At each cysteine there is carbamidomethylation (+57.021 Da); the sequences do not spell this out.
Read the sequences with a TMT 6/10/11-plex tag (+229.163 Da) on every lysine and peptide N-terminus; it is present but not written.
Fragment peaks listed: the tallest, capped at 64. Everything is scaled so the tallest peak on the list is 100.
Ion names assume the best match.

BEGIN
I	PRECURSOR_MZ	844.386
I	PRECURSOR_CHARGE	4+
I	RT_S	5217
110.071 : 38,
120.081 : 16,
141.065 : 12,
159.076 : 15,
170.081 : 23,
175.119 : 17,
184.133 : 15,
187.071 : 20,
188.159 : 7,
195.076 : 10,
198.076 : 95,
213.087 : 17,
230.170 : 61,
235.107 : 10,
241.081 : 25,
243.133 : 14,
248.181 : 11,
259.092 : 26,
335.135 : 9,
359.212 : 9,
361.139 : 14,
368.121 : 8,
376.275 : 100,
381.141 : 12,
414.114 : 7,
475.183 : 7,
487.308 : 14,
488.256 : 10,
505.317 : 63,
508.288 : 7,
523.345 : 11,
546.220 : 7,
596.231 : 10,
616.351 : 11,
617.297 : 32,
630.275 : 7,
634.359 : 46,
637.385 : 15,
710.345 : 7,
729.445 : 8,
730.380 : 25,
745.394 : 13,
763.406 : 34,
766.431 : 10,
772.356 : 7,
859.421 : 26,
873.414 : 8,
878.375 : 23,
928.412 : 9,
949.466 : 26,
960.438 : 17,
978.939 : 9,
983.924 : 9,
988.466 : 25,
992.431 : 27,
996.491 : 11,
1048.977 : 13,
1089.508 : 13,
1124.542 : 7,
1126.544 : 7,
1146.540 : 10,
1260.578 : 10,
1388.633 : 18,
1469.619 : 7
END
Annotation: 376.275 [y1 +K], 505.317 [y2 +E], 634.359 [y3 +E], 763.406 [y4 +E], 949.466 [y6 +GE], 359.212 [b1 +E], 488.256 [b2 +E], 617.297 [b3 +E], 730.380 [b4 +L], 859.421 [b5 +E], 988.466 [b6 +E], 1089.508 [b7 +T], 1146.540 [b8 +G], 1260.578 [b9 +N], 1388.633 [b10 +Q], 878.375 [b13^2 +HN(deam)D], 992.431 [b15^2 +VE], 1048.977 [b16^2 +I], 487.308 [y2-H2O], 616.351 [y3-H2O], 745.394 [y4-H2O], 983.924 [b15-NH3^2], 141.065 [TG-H2O internal], 159.076 [TG internal], 187.071 [GE internal], 241.081 [EE-H2O internal], 243.133 [EL internal], 259.092 [EE internal], 368.121 [HN(deam)D internal], 110.071 [imm. H], 230.170 [intact tag]
Best candidate: EEELEETGNQHN(deam)DVEIEEAGEEEEK
ID confidence: 0.85
Alternative assignments: EEELEETGN(deam)QHNDVEIEEAGEEEEK [0.10]
Too few site-determining ions to place the modification firmly.
Mods: deamidation on N12 | Share of listed intensity explained: 64% | Bond coverage: 18 of 24

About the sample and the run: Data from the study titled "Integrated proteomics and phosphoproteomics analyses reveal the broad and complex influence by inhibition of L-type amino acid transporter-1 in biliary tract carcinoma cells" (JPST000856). Taxonomy: Homo sapiens. Sample details: strain: KKU-213; material: biliary tract cancer cells; extract: whole proteome. The enzyme used for digestion was trypsin. The instrument in this experiment was Q Exactive.